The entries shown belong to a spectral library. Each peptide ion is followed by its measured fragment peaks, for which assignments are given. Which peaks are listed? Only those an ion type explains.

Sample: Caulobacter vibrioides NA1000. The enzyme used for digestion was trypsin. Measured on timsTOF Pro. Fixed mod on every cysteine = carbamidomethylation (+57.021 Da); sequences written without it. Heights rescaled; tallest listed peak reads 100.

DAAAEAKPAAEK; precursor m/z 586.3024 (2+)
#1 258.108|5 <b_3>
#2 413.229|2 <y_8-H2O++>
#3 448.744|2 <y_9-H2O++>
#4 458.189|6 <b_5>
#5 497.272|3 <y_5-H2O>
#6 515.280|15 <y_5>
#7 643.378|8 <y_6>
#8 714.410|6 <y_7>
#9 843.456|7 <y_8>
#10 914.494|11 <y_9>
#11 985.534|7 <y_10>
#12 1171.593|100 <prec>
Posterior probability: 99%

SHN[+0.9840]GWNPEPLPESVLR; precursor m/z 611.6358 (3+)
#1 227.102|8 <int. PE>
#2 349.135|3 <b_6++>
#3 397.143|2 <b_4>
#4 555.234|3 <a_5>
#5 568.818|3 <y_10++>
#6 583.221|6 <b_5>
#7 603.348|9 <y_5>
#8 669.276|5 <a_6>
#9 679.264|2 <b_6-H2O>
#10 680.242|8 <b_6-NH3>
#11 697.268|80 <b_6>
#12 700.399|58 <y_6>
#13 794.327|23 <b_7>
#14 813.478|3 <y_7>
#15 895.372|3 <a_8>
#16 906.337|7 <b_8-NH3>
#17 910.537|100 <y_8>
#18 923.365|33 <b_8>
#19 1133.507|2 <b_10>
Posterior probability: 90%

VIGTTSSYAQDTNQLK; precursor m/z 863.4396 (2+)
#1 213.159|7 <b_2>
#2 270.180|8 <b_3>
#3 353.218|5 <b_4-H2O>
#4 454.268|4 <b_5-H2O>
#5 472.280|4 <b_5>
#6 502.302|6 <y_4>
#7 541.296|7 <b_6-H2O>
#8 628.326|8 <b_7-H2O>
#9 718.379|7 <y_6>
#10 829.393|5 <y_7-NH3>
#11 917.473|39 <y_8>
#12 1167.564|19 <y_10>
#13 1254.620|4 <y_11>
#14 1355.646|5 <y_12>
#15 1513.712|14 <y_14>
#16 1725.862|100 <prec>
Posterior probability: 99%

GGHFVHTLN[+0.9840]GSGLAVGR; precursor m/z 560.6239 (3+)
#1 252.108|7 <b_3>
#2 331.209|8 <y_3>
#3 399.178|16 <b_4>
#4 402.247|22 <y_4>
#5 425.220|10 <b_8++>
#6 498.245|9 <b_5>
#7 515.330|9 <y_5>
#8 572.353|24 <y_6>
#9 582.812|7 <y_12-H2O++>
#10 635.303|36 <b_6>
#11 659.383|19 <y_7>
#12 708.357|8 <a_7>
#13 716.402|46 <y_8>
#14 718.342|35 <b_7-H2O>
#15 736.352|45 <b_7>
#16 813.415|9 <y_9-H2O>
#17 821.444|11 <a_8>
#18 831.430|100 <y_9>
#19 849.436|15 <b_8>
#20 944.517|21 <y_10>
#21 964.462|19 <b_9>
#22 1021.487|9 <b_10>
#23 1045.564|8 <y_11>
#24 1108.518|7 <b_11>
#25 1147.524|6 <b_12-H2O>
#26 1182.626|13 <y_12>
#27 1428.765|9 <y_14>
#28 1547.805|11 <y_15-H2O>
#29 1565.824|12 <y_15>
#30 1679.863|77 <prec>
Posterior probability: 99%